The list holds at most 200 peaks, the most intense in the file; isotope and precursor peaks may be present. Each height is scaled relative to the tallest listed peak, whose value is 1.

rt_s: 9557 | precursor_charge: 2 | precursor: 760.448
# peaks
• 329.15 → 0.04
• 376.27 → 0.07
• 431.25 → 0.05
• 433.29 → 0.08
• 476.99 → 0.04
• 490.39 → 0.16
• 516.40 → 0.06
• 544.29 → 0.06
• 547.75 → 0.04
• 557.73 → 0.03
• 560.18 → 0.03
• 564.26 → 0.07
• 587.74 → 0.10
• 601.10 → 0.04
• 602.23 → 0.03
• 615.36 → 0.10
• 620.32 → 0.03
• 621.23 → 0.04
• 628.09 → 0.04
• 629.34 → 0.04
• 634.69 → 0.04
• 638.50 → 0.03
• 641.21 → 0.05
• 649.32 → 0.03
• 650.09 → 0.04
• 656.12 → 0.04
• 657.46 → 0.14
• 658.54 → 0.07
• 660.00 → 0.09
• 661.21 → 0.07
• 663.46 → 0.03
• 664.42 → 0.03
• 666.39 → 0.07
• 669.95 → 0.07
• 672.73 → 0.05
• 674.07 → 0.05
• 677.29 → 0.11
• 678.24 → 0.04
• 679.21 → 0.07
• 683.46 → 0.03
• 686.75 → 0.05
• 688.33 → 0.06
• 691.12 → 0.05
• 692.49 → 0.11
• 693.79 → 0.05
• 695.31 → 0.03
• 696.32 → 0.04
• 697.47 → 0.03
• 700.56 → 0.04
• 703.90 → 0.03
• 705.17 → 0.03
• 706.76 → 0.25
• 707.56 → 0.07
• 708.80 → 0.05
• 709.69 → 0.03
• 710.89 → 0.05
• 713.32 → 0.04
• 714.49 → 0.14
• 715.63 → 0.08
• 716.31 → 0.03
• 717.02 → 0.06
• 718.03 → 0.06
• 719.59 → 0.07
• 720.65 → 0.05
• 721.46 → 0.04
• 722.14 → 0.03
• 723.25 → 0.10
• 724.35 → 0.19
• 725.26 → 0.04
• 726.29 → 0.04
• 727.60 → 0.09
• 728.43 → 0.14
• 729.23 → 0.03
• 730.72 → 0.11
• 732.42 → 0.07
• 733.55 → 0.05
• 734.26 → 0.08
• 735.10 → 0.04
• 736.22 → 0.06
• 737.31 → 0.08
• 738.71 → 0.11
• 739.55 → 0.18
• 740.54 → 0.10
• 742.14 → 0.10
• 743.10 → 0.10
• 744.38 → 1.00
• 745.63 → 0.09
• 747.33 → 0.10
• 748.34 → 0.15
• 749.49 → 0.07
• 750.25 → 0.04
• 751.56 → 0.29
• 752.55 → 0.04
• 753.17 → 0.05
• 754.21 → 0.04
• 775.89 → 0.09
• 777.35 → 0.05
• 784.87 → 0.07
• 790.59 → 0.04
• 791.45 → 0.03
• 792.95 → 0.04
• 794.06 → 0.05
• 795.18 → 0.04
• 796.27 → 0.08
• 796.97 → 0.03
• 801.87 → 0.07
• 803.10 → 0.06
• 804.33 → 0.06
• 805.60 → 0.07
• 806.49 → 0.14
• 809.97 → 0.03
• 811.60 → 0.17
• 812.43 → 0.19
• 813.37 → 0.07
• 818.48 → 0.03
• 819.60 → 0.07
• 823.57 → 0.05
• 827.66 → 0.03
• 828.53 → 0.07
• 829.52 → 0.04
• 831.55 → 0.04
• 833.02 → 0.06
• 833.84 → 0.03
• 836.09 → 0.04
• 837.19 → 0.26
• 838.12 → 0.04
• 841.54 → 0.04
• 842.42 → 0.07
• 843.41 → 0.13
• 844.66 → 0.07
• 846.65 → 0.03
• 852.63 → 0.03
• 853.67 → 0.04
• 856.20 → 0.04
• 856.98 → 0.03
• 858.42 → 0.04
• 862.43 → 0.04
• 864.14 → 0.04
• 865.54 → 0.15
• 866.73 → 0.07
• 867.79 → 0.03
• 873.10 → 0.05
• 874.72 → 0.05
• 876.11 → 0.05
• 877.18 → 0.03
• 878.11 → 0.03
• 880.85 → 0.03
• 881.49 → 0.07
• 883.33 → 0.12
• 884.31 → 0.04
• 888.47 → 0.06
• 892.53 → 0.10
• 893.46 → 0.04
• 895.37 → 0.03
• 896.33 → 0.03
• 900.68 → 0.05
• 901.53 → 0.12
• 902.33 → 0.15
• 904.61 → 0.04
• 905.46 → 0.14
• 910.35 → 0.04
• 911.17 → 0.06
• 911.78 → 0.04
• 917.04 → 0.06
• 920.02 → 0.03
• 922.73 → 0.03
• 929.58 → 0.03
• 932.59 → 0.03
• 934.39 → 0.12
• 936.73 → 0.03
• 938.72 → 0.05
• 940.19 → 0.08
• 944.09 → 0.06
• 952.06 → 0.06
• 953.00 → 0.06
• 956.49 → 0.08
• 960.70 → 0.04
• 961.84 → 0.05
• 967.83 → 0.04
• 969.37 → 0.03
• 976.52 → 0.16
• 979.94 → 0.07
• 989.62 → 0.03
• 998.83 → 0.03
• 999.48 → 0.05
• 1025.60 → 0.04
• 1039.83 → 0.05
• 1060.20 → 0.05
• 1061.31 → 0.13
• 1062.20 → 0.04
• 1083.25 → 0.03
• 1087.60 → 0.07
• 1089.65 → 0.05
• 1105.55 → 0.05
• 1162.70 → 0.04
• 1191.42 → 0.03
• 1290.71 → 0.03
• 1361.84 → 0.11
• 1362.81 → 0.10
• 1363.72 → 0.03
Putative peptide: [+229.1629]-SNIAVEIMGK[+229.1629]
Match probability: 90%
Could also be: none
PTMs: a TMT 6/10/11-plex tag on the N-terminus and a TMT 6/10/11-plex tag on K10
Calculated monoisotopic mass: 1518.8845 Da
Matched intensity: 13%
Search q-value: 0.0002
Observed mass: 1518.881 Da
Residues the ladder does not order: S1-N2
Ion assignments: 751.56 precursor-H2O²⁺ | 976.52 y7 | 714.49 b5 | 905.46 y6 | 806.49 y5 | 843.41 b6 | 677.29 y4 | 615.36 b4 | 715.63 b5 iso1 | 956.49 b7 | 433.29 y2 | 564.26 y3 | 1087.60 b8 | 376.27 y1 | 544.29 b3 | 431.25 b2 | 1089.65 y8 | 678.24 y4 iso1

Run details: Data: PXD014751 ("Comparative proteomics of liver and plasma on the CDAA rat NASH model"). The sample analysed here came from Rattus norvegicus. Sample details: strain: Han Wistar (RjHan:WI); time: 12 weeks on diet; diet: CDAA and CSAA animals mixed in one TMT plex. Enzymatic digestion was performed using trypsin. MS2 spectra: CID, acquired on Orbitrap Fusion Lumos. Low-resolution MS/MS; allow 0.5 m/z on fragment masses.